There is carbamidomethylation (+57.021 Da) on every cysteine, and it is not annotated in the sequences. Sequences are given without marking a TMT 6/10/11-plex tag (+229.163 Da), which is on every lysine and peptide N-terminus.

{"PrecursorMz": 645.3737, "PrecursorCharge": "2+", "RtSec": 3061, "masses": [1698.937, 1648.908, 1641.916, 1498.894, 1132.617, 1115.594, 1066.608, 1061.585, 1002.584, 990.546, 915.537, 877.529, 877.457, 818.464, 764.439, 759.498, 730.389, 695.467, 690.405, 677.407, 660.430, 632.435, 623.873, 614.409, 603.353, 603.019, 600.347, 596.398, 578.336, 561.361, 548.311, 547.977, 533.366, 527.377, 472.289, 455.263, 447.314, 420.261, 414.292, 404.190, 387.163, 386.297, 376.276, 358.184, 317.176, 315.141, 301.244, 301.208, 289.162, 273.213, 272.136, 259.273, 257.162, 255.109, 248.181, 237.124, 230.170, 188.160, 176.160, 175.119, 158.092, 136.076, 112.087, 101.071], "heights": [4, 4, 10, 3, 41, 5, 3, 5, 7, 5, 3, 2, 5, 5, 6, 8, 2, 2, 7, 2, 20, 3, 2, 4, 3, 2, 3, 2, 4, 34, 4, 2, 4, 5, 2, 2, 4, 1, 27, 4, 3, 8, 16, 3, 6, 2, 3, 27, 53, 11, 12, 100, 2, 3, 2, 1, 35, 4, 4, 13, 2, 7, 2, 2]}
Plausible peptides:
* ALFEQPTVR (prob. 0.99)
Mods: only the fixed ones
Calculated mass: 1288.7342 Da
Precursor error: -1.1 ppm
Share of listed intensity explained: 32%
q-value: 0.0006
Protein: Surfactin synthase subunit 2 (srfAB, Q04747)
Location: 2062-2070
Organism: Bacillus subtilis
Residues whose order the peaks leave open: P6-V8
Fragment ions: 101.071 (imm Q) | 112.087 (imm R-NH3) | 158.092 (y_1-NH3+) | 175.119 (y_1+) | 230.170 (tag ion) | 257.162 (y_2-NH3+) | 273.213 (a_1+) | 301.208 (b_1+) | 386.297 (a_2+) | 414.292 (b_2+) | 455.263 (y_4-NH3+) | 472.289 (y_4+) | 533.366 (a_3+) | 561.361 (b_3+) | 600.347 (y_5+) | 690.405 (b_4+) | 818.464 (b_5+)
Likely also present: ALISVSDK (2+, m/z 645.91): 376.276 (y_1+) | 527.377 (b_3+) | 578.336 (y_3+) | 614.409 (b_4+) | 677.407 (y_4+) | 764.439 (y_5+) | 915.537 (b_7+)

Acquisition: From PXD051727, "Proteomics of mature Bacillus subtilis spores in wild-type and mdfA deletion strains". Taxonomy: Bacillus subtilis PY79. The digest was prepared with trypsin. Acquisition was done on Orbitrap Fusion.